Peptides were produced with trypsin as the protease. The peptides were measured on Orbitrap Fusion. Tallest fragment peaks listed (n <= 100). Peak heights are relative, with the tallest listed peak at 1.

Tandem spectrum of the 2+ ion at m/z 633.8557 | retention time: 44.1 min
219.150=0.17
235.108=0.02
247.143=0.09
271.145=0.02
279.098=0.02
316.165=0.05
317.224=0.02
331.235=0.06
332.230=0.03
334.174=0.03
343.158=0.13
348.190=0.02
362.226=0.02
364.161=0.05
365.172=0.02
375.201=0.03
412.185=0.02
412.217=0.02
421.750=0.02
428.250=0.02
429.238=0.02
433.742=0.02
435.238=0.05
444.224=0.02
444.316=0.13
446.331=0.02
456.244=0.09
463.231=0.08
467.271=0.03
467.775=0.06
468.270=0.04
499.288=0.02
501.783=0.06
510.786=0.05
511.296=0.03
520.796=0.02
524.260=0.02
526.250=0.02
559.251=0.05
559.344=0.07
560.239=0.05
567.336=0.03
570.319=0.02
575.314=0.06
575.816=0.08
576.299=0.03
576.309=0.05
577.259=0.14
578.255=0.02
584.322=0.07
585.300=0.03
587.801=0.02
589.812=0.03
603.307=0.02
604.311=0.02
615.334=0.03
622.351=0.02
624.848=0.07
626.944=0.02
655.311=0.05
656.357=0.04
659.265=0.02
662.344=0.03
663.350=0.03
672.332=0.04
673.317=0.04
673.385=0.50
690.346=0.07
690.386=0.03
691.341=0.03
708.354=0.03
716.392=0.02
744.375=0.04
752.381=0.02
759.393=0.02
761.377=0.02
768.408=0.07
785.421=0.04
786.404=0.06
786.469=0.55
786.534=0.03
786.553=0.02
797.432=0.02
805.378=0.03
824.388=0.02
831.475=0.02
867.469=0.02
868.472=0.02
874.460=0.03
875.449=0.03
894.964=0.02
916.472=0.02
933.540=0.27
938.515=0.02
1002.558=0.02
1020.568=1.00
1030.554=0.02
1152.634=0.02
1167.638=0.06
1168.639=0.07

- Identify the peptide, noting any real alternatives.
  VFSFLNDLLAK
Estimated confidence: high
Alternatives: n/a

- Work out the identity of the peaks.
  219.150 is a2 | 235.108 is internal FS | 247.143 is b2 | 316.165 is b3-H2O | 331.235 is y3 | 334.174 is b3 | 343.158 is internal LND | 348.190 is internal SFL | 375.201 is internal FLN | 444.316 is y4 | 456.244 is internal LNDL | 463.231 is b4-H2O | 467.271 is y8²⁺ | 501.783 is y9-H2O²⁺ | 510.786 is y9²⁺ | 559.344 is y5 | 575.314 is y10-H2O²⁺ | 575.816 is y10-H2O²⁺ 13C | 576.309 is b5-H2O | 584.322 is y10²⁺ | 624.848 is precursor-H2O²⁺ | 656.357 is y6-NH3 | 673.385 is y6 | 691.341 is b6-NH3 | 786.469 is y7 | 805.378 is b7-H2O | 933.540 is y8 | 1002.558 is y9-H2O | 1020.568 is y9 | 1167.638 is y10 | 1168.639 is y10 13C

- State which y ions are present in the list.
  y3, y4, y5, y6, y7, y8, y9 and y10.